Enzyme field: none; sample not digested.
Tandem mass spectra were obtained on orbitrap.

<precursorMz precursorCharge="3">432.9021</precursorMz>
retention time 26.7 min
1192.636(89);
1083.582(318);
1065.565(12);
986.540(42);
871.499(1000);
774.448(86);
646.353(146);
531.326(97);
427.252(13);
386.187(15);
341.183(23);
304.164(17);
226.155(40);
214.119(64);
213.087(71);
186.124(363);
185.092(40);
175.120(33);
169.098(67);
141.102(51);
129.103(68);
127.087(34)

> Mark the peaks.
* 175.120 = y1
* 185.092 = PD-CO internal
* 186.124 = a2
* 213.087 = PD internal
* 214.119 = b2
* 226.155 = PK internal
* 304.164 = y2
* 341.183 = DPK internal
* 427.252 = y7-H2O^2
* 531.326 = y4
* 646.353 = y5
* 774.448 = y6
* 871.499 = y7
* 1065.565 = y9-H2O
* 1083.582 = y9

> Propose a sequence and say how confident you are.
NVPDPKDVKER
Posterior probability: 99%

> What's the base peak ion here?
Identity of m/z 871.499: y7 - the last 7 residues (PKDVKER), charge 1+.

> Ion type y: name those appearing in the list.
y1, y2, y4, y5, y6, y7 and y9.